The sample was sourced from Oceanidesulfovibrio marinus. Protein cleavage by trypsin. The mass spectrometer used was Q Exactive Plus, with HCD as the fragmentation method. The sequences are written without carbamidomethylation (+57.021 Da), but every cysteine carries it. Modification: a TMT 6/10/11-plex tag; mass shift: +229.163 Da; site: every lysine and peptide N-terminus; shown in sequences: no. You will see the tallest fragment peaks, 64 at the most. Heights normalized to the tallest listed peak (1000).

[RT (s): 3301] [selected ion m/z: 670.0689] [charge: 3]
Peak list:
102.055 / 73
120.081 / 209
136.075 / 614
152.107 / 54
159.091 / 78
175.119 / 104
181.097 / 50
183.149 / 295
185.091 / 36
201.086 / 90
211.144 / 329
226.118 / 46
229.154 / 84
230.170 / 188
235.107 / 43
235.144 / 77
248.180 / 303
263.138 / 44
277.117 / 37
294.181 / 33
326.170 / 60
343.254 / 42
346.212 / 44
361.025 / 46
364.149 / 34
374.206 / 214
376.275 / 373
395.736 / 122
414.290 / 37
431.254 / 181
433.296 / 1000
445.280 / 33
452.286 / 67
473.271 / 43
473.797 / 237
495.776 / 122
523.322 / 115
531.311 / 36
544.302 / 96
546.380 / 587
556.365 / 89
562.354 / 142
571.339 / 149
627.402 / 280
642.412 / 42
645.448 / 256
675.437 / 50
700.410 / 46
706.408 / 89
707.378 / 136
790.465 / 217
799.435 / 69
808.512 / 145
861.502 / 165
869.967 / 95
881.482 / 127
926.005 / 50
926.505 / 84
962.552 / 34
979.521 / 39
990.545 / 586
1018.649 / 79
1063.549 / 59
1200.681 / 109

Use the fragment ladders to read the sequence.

Neutral mass 2007.185 Da (precursor m/z 670.0689, 3+).

For the y series, read from the C-terminus and start from water plus a proton (19.018):
y1 376.275: +357.257 = K(+229.16)
y2 433.296: +57.021 = G
y3 546.380: +113.084 = L/I
y4 645.448: +99.068 = V
y5 808.512: +163.064 = Y
y7 1018.649: +210.137 = possibly L/I + P (order not shown)
Gap from the last y ion to MH+: 989.54 = a gap (residues unknown)

The b ions, taken from the N-terminus, build up from a proton (1.007):
b 556.365: +555.358 = a gap (residues unknown)
b 627.402: +71.037 = A
b 790.465: +163.063 = Y
b 861.502: +71.037 = A
b 990.545: +129.043 = E
b 1200.681: +210.136 = possibly L/I + P (order not shown)

Partial sequence: <gap 555.358>AYAE<gap 210.136>YVLGK. Any L could be I.

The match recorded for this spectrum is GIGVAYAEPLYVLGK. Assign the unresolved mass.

555.358 = (+229.16)-GIGV (calculated 555.358)
210.136 = PL (calculated 210.137)
The whole peptide comes to 2007.181 Da, against 2007.185 measured.

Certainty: secure, 99%
Marked peaks:
- y1 +K, 376.275
- y2 +G, 433.296
- y3 +L, 546.380
- y4 +V, 645.448
- y5 +Y, 808.512
- y7 +PL, 1018.649
- b4, 556.365
- b5 +A, 627.402
- b6 +Y, 790.465
- b7 +A, 861.502
- b8 +E, 990.545
- b10 +PL, 1200.681
- a8, 962.552
- internal PL-CO, 183.149
- internal AE, 201.086
- internal PL, 211.144
- internal AY, 235.107
- internal YV-CO, 235.144
- internal YV, 263.138
- internal YAE, 364.149
- internal PLY, 374.206
- E immonium, 102.055
- Y immonium, 136.075
- cleaved tag, 230.170